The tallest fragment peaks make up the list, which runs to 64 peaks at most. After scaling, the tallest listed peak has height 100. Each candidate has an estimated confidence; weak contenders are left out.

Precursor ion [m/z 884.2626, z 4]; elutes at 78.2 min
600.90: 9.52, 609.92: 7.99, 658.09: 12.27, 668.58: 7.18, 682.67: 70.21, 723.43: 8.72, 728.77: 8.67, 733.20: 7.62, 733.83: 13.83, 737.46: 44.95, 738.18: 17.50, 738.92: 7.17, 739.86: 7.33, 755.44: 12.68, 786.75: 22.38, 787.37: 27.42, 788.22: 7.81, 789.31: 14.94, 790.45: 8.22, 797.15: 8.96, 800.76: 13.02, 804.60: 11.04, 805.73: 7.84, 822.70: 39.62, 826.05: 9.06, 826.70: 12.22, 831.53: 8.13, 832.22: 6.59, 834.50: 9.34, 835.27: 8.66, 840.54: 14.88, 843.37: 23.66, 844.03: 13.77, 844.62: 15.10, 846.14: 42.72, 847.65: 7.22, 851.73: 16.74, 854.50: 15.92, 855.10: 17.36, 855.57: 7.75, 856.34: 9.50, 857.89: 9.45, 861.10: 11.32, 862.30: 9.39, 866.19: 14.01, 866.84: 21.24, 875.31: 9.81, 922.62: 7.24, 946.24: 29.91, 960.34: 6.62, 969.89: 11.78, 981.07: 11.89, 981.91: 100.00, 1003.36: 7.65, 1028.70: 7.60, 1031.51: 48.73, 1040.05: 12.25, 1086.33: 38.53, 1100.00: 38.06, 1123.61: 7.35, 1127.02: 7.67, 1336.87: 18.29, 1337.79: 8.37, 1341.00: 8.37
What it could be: {"[+229.1629]-VAQNLVGPDNVHVALSLVDYK[+229.1629]PELQK[+229.1629]": "99%"}
Mods: a TMT 6/10/11-plex tag on the N-terminus, a TMT 6/10/11-plex tag on K21 and a TMT 6/10/11-plex tag on K26
Chemical formula: C152[13C]12H268N37[15N]3O45
Matched intensity: 57%
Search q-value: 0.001
Protein: Structural maintenance of chromosomes protein 2 (Smc2, Q8CG48)
Location: 593-618
Observed mass: 3533.021 Da
Residues whose order the peaks leave open: V1-L5, P8-D9, N10-V11, L15-S16, L17-V18, P22-K26
Assignments: 843.37 y5, 600.90 y6 2+, 682.67 y7 2+, 739.86 y8 2+, 846.14 y10 2+, 946.24 y12 2+, 981.91 y13 2+, 1031.51 y14 2+, 1100.00 y15 2+, 875.31 y19 3+, 1341.00 y20 2+, 755.44 b5, 854.50 b6, 1123.61 b9, 1336.87 b11, 787.37 b13 2+, 822.70 b14 2+, 922.62 b16 2+, 1028.70 b18 2+, 1086.33 b19 2+, 737.46 b12 2+ or b5-H2O, 1337.79 b11 13C

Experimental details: Organism: Mus musculus. Recorded for this sample: strain: embryonic stem cells; material: cells; extract: CAPTURE2.0 biotin pull-down (biotinylated dCas9 with MIR-targeting sgRNAs). The digesting enzyme was trypsin. Setup: Orbitrap Eclipse, CID. Fragment masses are of low resolution, good to about 0.5 m/z.